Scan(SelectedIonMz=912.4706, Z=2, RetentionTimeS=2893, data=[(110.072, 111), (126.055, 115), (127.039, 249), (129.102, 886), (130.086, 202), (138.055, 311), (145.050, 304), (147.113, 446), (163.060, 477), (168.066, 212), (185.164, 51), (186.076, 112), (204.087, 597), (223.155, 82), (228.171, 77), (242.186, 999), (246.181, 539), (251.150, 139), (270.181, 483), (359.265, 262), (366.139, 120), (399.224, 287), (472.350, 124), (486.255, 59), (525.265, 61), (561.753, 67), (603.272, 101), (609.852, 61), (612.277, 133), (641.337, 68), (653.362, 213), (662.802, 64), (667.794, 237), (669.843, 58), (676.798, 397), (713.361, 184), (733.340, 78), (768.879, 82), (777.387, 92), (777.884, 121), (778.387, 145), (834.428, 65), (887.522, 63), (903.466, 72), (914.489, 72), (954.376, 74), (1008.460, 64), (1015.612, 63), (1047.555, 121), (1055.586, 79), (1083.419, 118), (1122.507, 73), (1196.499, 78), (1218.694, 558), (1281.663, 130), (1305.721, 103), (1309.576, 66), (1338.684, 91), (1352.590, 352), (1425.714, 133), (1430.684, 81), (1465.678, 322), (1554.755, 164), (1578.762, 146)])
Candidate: [Carbamidomethyl]-VIESGPHC[Carbamidomethyl]ANTEIIVK, 0.50
Measured neutral mass: 1822.927 Da
Fragment annotation: 110.072 = imm. H | 129.102 = a1 | 130.086 = y1-NH3 | 147.113 = y1 | 228.171 = y2-H2O | 242.186 = a2 | 246.181 = y2 | 270.181 = b2 | 359.265 = y3 | 399.224 = b3 | 472.350 = y4 | 486.255 = b4 | 525.265 = b5-H2O | 561.753 = b10^2 | 603.272 = b11-H2O^2 | 612.277 = b11^2 | 641.337 = y11^2 | 667.794 = b12-H2O^2 | 669.843 = y12^2 | 676.798 = b12^2 | 713.361 = y13^2 | 733.340 = b13^2 | 768.879 = y14-H2O^2 | 777.387 = b7 | 777.884 = y14^2 | 778.387 = y14^2 iso1 | 834.428 = y15^2 | 887.522 = y8 | 903.466 = p-H2O^2 | 1008.460 = b9 | 1047.555 = y9 | 1122.507 = b10 | 1281.663 = y11 | 1338.684 = y12 | 1352.590 = b12 | 1425.714 = y13 | 1465.678 = b13 | 1554.755 = y14 | 1578.762 = b14

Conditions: The sample was obtained from Homo sapiens. The sample: strain: LN308 glioblastoma cell line; material: conditioned medium (secretome); medium: serum-free DMEM; extract: ethanol-precipitated proteins, tryptic digest. The proteins had been digested by trypsin. The fragmentation method was HCD, and the measurements were made on Q Exactive.